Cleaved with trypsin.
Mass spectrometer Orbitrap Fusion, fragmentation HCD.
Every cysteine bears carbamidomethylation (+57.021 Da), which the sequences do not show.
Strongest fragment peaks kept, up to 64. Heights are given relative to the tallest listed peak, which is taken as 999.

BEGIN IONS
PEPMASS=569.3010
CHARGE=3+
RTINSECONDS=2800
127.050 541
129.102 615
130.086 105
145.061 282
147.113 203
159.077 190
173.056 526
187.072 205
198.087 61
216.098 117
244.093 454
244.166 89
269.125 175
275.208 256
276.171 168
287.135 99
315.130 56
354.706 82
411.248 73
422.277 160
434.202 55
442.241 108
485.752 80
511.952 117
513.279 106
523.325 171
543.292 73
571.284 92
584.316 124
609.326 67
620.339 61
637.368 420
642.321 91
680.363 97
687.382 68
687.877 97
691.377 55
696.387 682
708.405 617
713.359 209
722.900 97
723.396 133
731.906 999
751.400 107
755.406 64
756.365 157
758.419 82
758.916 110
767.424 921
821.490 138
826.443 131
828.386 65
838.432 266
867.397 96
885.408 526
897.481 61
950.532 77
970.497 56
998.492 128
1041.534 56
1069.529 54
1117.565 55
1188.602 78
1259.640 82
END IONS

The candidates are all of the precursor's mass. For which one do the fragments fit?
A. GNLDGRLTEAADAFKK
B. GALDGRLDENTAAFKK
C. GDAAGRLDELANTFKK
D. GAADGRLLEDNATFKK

Which one? C, GDAAGRLDELANTFKK. Matched b and y ions stand at 3 for A, 3 for B, 20 for C and 10 for D.

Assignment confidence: 99%
Fragment matches:
147.113 → y1 +K
275.208 → y2 +K
422.277 → y3 +F
523.325 → y4 +T
637.368 → y5 +N
708.405 → y6 +A
354.706 → y6²⁺
821.490 → y7 +L
411.248 → y7²⁺
950.532 → y8 +E
696.387 → y12²⁺
731.906 → y13²⁺ +A
767.424 → y14²⁺ +A
511.952 → y14³⁺
173.056 → b2 +GD
244.093 → b3 +A
315.130 → b4 +A
756.365 → b8
885.408 → b9 +E
998.492 → b10 +L
1069.529 → b11 +A
129.102 → y1-H2O
130.086 → y1-NH3
620.339 → y5-NH3
691.377 → y6-NH3
687.382 → y12-H2O²⁺
687.877 → y12-NH3²⁺
722.900 → y13-H2O²⁺
723.396 → y13-NH3²⁺
758.419 → y14-H2O²⁺
758.916 → y14-NH3²⁺
867.397 → b9-H2O
434.202 → b9-H2O²⁺
145.061 → a2
216.098 → a3
287.135 → a4
970.497 → a10
1041.534 → a11
276.171 → internal-FK
442.241 → internal-GRLD
Another precursor seems to contribute: DALSAAGYEIK, charge 2, m/z 569.29; its peaks: b2 187.072, y5 609.326, y6 680.363, y7 751.400, y8 838.432